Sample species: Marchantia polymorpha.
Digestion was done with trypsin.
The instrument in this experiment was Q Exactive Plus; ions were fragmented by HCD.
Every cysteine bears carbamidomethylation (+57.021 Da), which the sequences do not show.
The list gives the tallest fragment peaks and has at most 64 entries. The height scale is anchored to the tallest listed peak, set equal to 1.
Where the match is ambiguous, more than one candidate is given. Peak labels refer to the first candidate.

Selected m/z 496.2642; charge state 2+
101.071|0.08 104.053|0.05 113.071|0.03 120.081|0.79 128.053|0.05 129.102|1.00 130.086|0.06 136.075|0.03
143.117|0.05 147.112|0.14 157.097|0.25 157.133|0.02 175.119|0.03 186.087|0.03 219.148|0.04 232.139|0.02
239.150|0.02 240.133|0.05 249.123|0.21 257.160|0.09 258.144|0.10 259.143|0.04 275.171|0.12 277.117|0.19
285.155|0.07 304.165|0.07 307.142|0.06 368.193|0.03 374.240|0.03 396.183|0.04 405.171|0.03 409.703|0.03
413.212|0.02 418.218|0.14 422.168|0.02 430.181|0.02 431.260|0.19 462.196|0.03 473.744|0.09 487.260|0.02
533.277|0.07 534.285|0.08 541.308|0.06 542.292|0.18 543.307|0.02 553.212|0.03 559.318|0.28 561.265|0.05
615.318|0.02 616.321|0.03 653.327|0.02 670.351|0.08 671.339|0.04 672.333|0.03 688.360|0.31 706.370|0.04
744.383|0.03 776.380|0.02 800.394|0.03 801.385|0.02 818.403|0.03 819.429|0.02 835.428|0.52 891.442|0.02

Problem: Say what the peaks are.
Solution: 147.11 y1 +K; 275.17 y2 +Q; 374.24 y3 +V; 431.26 y4 +G; 559.32 y5 +Q; 688.36 y6 +E; 835.43 y7 +F; 418.22 y7^2; 157.10 b2 +GV; 304.17 b3 +F; 561.27 b5 +EQ; 130.09 y1-17; 257.16 y2-18; 258.14 y2-17; 542.29 y5-17; 670.35 y6-18; 671.34 y6-17; 818.40 y7-17; 409.70 y7-17^2; 129.10 a2; 487.26 parent-18^2; 186.09 internal-QG; 249.12 internal-FE-28; 277.12 internal-FE; 285.16 internal-QGV; 413.21 internal-QGVQ; 462.20 internal-FEQG; 101.07 imm Q; 120.08 imm F

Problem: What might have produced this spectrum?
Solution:
1. GVFEQGVQK (prob. 0.99)

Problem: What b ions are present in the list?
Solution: b2, b3 and b5.

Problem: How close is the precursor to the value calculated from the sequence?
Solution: Taking 496.2640 as the calculated m/z, the error equals +0.4 ppm.